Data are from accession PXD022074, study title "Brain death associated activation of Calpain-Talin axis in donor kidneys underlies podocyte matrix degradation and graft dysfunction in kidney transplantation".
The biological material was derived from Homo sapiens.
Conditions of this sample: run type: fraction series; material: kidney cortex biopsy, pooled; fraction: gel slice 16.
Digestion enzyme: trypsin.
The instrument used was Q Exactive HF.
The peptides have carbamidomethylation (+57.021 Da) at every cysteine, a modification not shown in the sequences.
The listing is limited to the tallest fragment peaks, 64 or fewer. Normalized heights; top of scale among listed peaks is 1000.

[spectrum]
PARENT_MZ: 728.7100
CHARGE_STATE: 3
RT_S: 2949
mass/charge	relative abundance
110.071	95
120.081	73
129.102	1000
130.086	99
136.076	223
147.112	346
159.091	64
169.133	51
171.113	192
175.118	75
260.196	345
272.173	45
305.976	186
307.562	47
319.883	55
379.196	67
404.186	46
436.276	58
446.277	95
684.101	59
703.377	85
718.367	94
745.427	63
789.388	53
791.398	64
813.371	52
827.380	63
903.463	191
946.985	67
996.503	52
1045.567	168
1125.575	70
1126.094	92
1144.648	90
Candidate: KYSPGYNTEVGDKWIWLK
Conf.: confident, 99%
Calculated monoisotopic mass: 2183.1051 Da
Precursor error: +1.4 ppm
Bond coverage: 9 of 17
Protein match: NADH dehydrogenase [ubiquinone] 1 alpha subcomplex subunit 10, mitochondrial (NDUFA10, O95299)
Protein positions: 338-355
Taxon: Homo sapiens
Ion assignments:
- 129.10: y1-H2O
- 130.09: y1-NH3
- 136.08: immonium Y
- 147.11: y1
- 159.09: immonium W
- 260.20: y2
- 379.20: b3
- 446.28: y3
- 745.43: y5
- 813.37: b14++
- 903.46: y15++
- 946.99: y16++
- 1045.57: y8
- 1144.65: y9